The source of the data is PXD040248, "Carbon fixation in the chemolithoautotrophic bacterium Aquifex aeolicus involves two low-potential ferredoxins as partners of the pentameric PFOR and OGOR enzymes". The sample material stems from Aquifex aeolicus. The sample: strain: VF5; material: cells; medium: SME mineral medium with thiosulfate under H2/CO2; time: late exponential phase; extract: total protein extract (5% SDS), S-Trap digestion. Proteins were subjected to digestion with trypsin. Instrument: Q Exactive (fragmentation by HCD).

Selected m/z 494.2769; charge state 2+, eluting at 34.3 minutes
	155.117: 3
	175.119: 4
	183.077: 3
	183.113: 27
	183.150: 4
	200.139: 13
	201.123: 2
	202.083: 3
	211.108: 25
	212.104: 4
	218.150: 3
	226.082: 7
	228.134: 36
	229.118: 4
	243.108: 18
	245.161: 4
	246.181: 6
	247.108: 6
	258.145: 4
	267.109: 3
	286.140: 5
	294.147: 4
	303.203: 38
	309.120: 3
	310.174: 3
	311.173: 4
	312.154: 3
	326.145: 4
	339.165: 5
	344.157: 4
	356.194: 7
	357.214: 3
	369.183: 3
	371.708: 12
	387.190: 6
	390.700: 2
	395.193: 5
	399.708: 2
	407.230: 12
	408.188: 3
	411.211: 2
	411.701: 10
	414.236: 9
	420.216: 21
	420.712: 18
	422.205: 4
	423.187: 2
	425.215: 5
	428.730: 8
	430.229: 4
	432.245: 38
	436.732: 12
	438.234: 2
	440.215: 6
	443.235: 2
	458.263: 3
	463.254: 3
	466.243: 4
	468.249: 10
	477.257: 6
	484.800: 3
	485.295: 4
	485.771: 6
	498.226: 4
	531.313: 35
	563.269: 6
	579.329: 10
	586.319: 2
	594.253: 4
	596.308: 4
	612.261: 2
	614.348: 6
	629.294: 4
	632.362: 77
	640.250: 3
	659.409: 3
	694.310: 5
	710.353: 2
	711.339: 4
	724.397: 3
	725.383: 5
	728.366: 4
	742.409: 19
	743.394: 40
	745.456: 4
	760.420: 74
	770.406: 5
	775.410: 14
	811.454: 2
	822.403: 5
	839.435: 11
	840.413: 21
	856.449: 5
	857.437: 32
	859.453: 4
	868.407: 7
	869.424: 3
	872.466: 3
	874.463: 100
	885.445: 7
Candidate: INQTVEGVK
Match confidence: confident
Molecular formula: C42H74N12O15
Calculated monoisotopic mass: 986.5397 Da
Matched intensity: 64%
Bonds covered: 7 of 8
From protein: Glycerol-3-phosphate dehydrogenase [NAD(P)+] (gpsA, O67555)
Protein's organism: Aquifex aeolicus
Stretches of unproven order: V8-K9
Peak assignments:
y8 874.463
y6 632.362
y7 760.420
y7-NH3 743.394
y4 432.245
y3 303.203
b2 228.134
y5 531.313
y8-NH3 857.437
internal TV-H2O 183.113
b2-NH3 211.108
y7-H2O 742.409
internal NQ 243.108
a2 200.139
y7-H2O^2+ 371.708
y4-H2O 414.236
y8-H2O^2+ 428.730
b3 356.194
y6-H2O 614.348
b4-NH3 440.215
internal TVEG 387.190
y2 246.181
internal VEG 286.140
b3-NH3 339.165
y8-H2O 856.449
internal NQT-H2O 326.145
internal VE 229.118
internal NQT 344.157
internal TV 201.123